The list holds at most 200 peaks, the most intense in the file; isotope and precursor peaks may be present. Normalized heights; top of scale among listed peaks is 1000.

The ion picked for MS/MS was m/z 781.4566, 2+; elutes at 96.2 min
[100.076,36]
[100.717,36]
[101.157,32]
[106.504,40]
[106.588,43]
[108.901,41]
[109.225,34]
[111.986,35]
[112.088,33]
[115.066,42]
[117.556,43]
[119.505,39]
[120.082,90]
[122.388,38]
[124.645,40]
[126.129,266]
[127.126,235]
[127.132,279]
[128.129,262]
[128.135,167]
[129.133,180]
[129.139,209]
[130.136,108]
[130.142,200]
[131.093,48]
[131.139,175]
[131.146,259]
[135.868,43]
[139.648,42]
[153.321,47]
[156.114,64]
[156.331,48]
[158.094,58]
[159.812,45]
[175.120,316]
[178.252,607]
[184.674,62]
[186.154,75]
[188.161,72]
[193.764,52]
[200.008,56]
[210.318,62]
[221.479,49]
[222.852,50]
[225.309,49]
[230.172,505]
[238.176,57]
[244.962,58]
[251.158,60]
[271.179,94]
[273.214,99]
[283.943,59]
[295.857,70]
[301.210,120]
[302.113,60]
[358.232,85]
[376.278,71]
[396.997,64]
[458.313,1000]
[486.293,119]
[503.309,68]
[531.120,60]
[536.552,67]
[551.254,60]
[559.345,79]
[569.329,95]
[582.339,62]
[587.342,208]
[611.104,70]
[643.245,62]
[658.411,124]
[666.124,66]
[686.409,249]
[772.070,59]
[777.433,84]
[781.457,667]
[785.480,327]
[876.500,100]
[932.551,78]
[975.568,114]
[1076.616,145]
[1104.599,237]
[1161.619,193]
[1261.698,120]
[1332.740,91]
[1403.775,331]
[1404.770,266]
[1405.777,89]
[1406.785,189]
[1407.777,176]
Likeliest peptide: (tmt)-AGQTVVFGDGLLR
Assignment confidence: very strong, 99%
Modified residues: a TMT 6/10/11-plex tag on the N-terminus
Calculated monoisotopic mass: 1560.8827 Da
Precursor error: +10.2 ppm
Explained intensity: 65%
Bonds covered: 10 of 12
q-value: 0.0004
Neutral mass: 1560.899 Da
Peak annotations: 112.088 [R-NH3 immonium], 120.082 [F immonium], 126.129 [tag reporter], 127.126 [tag reporter], 127.132 [tag reporter], 128.129 [tag reporter], 128.135 [tag reporter], 129.133 [tag reporter], 129.139 [tag reporter], 130.136 [tag reporter], 130.142 [tag reporter], 131.139 [tag reporter], 131.146 [tag reporter], 158.094 [y1-NH3], 175.120 [y1], 230.172 [cleaved tag], 271.179 [y2-NH3], 273.214 [a1], 301.210 [b1], 358.232 [b2], 458.313 [y4], 486.293 [b3], 559.345 [a4], 569.329 [b4-H2O], 587.342 [b4], 658.411 [a5], 686.409 [b5], 777.433 [y7], 781.457 [prec^2], 785.480 [b6], 876.500 [y8], 932.551 [b7], 975.568 [y9], 1076.616 [y10], 1104.599 [b9], 1161.619 [b10], 1261.698 [y12]

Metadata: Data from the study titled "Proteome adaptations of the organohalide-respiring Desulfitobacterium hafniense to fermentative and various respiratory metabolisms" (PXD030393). Organism: Desulfitobacterium hafniense DCB-2. Recorded for this sample: strain: DCB-2; material: cells; extract: OFF-Gel peptide fraction; fraction: 04. The protein sample was treated with trypsin for digestion. The fragmentation method was HCD, and the measurements were made on Orbitrap Fusion Lumos.